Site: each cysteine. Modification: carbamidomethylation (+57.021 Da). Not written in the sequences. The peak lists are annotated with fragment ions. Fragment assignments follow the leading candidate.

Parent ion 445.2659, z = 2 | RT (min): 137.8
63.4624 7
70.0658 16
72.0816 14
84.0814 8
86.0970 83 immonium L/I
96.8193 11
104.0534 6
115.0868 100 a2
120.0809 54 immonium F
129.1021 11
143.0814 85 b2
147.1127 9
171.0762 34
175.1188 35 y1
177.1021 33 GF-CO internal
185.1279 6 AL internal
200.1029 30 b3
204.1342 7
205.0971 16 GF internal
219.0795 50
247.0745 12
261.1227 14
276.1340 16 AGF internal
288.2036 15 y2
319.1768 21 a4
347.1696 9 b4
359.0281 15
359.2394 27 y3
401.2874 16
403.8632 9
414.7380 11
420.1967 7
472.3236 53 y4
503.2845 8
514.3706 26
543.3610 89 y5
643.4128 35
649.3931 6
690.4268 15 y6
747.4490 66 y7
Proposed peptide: AAGFALALR
Conf.: 0.99
Alternative assignments: none
Mass error: -1.0 ppm
Share of listed intensity explained: 69%
Bond coverage: 7 of 8
Stretches of unproven order: none

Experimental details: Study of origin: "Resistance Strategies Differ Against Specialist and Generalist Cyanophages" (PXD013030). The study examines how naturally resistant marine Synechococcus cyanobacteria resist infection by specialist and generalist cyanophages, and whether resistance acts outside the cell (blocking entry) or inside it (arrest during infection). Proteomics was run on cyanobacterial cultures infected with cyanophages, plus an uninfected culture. The sample was digested using trypsin. Acquisition: HCD on Q Exactive.